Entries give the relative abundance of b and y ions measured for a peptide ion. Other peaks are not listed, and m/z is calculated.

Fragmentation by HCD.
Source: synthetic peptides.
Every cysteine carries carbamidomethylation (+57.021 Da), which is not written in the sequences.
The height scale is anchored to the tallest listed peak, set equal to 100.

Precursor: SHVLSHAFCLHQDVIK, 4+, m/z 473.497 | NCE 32
147.113 (48%) y_1
225.098 (99%) b_2
260.197 (13%) y_2
324.167 (38%) b_3
331.174 (34%) b_6²⁺
338.180 (2%) y_8³⁺
359.265 (10%) y_3
366.693 (14%) b_7²⁺
370.208 (7%) y_6²⁺
437.251 (12%) b_4
440.227 (8%) b_8²⁺
456.568 (14%) y_11³⁺
474.292 (7%) y_4
485.578 (15%) y_12³⁺
506.766 (13%) y_8²⁺
511.574 (100%) b_13³⁺
520.243 (10%) b_9²⁺
523.273 (8%) y_13³⁺
524.283 (17%) b_5
544.596 (6%) b_14³⁺
556.296 (12%) y_14³⁺
576.785 (2%) b_10²⁺
580.300 (16%) y_9²⁺
602.351 (17%) y_5
615.819 (20%) y_10²⁺
645.314 (9%) b_11²⁺
661.342 (2%) b_6
684.348 (7%) y_11²⁺
727.864 (13%) y_12²⁺
732.379 (3%) b_7
739.410 (17%) y_6
766.857 (28%) b_13²⁺
784.406 (3%) y_13²⁺
816.391 (6%) b_14²⁺
852.494 (8%) y_7
1012.524 (7%) y_8
1152.562 (3%) b_10

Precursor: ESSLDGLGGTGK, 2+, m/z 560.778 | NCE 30
147.113 (18%) y_1
204.134 (8%) y_2
217.082 (11%) b_2
304.114 (8%) b_3
305.182 (5%) y_3
362.203 (8%) y_4
409.224 (3%) y_9²⁺
419.225 (48%) y_5
452.740 (2%) y_10²⁺
532.309 (7%) y_6
589.330 (75%) y_7
704.357 (100%) y_8
817.441 (21%) y_9
904.473 (30%) y_10
974.443 (6%) b_11
991.505 (6%) y_11

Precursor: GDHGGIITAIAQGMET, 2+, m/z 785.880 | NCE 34
120.066 (27%) y_1
249.108 (14%) y_2
310.115 (15%) b_3
411.709 (23%) b_9²⁺
424.158 (24%) b_5
468.251 (20%) b_10²⁺
503.769 (9%) b_11²⁺
537.242 (65%) b_6
565.229 (11%) y_5
596.309 (23%) b_13²⁺
636.266 (8%) y_6
650.326 (35%) b_7
751.373 (13%) b_8
822.410 (100%) b_9
935.495 (70%) b_10
1006.532 (33%) b_11
1134.590 (16%) b_12
1191.612 (21%) b_13

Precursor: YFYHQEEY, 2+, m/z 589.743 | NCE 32
182.081 (100%) y_1
311.139 (19%) b_2
370.164 (3%) b_5²⁺
434.685 (5%) b_6²⁺
474.202 (2%) b_3
568.225 (7%) y_4
611.261 (21%) b_4
705.284 (39%) y_5
739.320 (28%) b_5
868.362 (62%) b_6
997.405 (32%) b_7
1015.416 (14%) y_7

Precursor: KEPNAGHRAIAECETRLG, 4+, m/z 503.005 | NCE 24
189.123 (7%) y_2
223.640 (3%) y_4²⁺
258.145 (2%) b_2
288.161 (3%) y_5²⁺
299.153 (2%) b_6²⁺
321.170 (2%) b_9³⁺
345.224 (11%) y_3
358.865 (12%) b_10³⁺
367.683 (3%) b_7²⁺
368.176 (52%) y_6²⁺
382.544 (23%) b_11³⁺
425.558 (100%) b_12³⁺
425.887 (63%) y_11³⁺
432.698 (9%) y_7²⁺
446.272 (87%) y_4
468.216 (4%) y_8²⁺
469.241 (5%) b_4
471.574 (6%) y_12³⁺
478.902 (53%) b_13³⁺
481.252 (6%) b_9²⁺
490.581 (3%) y_13³⁺
521.916 (40%) b_14³⁺
537.794 (22%) b_10²⁺
573.312 (43%) b_11²⁺
575.315 (85%) y_5
584.625 (24%) y_16³⁺
597.299 (3%) b_6
607.632 (17%) b_16³⁺
627.639 (8%) y_17³⁺
637.834 (93%) b_12²⁺
638.327 (64%) y_11²⁺
645.327 (7%) b_17³⁺
706.857 (8%) y_12²⁺
717.849 (18%) b_13²⁺
735.345 (51%) y_6
782.370 (5%) b_14²⁺
864.388 (6%) y_7
935.425 (2%) y_8

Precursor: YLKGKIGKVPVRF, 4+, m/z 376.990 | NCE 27
166.086 (3%) y_1
249.162 (25%) y_6³⁺
259.658 (55%) y_4²⁺
277.155 (4%) b_2
295.687 (1%) b_5²⁺
296.860 (1%) b_8³⁺
305.864 (1%) y_8³⁺
309.192 (4%) y_5²⁺
322.187 (5%) y_2
329.883 (6%) b_9³⁺
362.234 (1%) b_10³⁺
373.240 (2%) y_6²⁺
401.750 (6%) y_7²⁺
410.268 (11%) y_11³⁺
421.256 (15%) y_3
444.787 (15%) b_8²⁺
447.962 (29%) y_12³⁺
458.292 (6%) y_8²⁺
494.321 (4%) b_9²⁺
518.309 (100%) y_4
550.851 (20%) y_10²⁺
590.366 (2%) b_5
614.898 (11%) y_11²⁺
617.377 (9%) y_5
802.493 (3%) y_7

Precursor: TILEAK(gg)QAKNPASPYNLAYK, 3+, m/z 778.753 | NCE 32
147.113 (9%) y_1
215.139 (100%) b_2
310.176 (21%) y_2
328.223 (15%) b_3
381.213 (13%) y_3
434.732 (10%) y_7²⁺
457.266 (8%) b_4
478.248 (3%) y_8²⁺
494.297 (7%) y_4
528.303 (3%) b_5
562.293 (13%) y_10²⁺
606.341 (3%) b_10²⁺
608.340 (12%) y_5
619.314 (7%) y_11²⁺
683.362 (4%) y_12²⁺
718.880 (2%) y_13²⁺
771.404 (8%) y_6
782.910 (5%) y_14²⁺
868.456 (66%) y_7
898.499 (3%) b_7
903.979 (12%) y_15²⁺
939.497 (25%) y_16²⁺
955.488 (55%) y_8
969.536 (6%) b_8
1004.018 (28%) y_17²⁺
1026.526 (13%) y_9
1060.560 (51%) y_18²⁺
1097.631 (2%) b_9
1123.578 (59%) y_10
1211.674 (5%) b_10
1237.621 (20%) y_11
1365.716 (5%) y_12
1436.753 (4%) y_13
1564.812 (3%) y_14

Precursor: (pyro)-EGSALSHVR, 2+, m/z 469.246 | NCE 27
169.061 (1%) b_2
175.119 (15%) y_1
249.643 (5%) y_4²⁺
256.093 (6%) b_3
274.187 (14%) y_2
306.185 (13%) y_5²⁺
327.130 (46%) b_4
341.703 (8%) y_6²⁺
385.219 (7%) y_7²⁺
411.246 (25%) y_3
413.730 (2%) y_8²⁺
440.214 (8%) b_5
498.278 (100%) y_4
527.246 (6%) b_6
611.362 (25%) y_5
664.305 (6%) b_7
682.399 (3%) y_6
763.373 (5%) b_8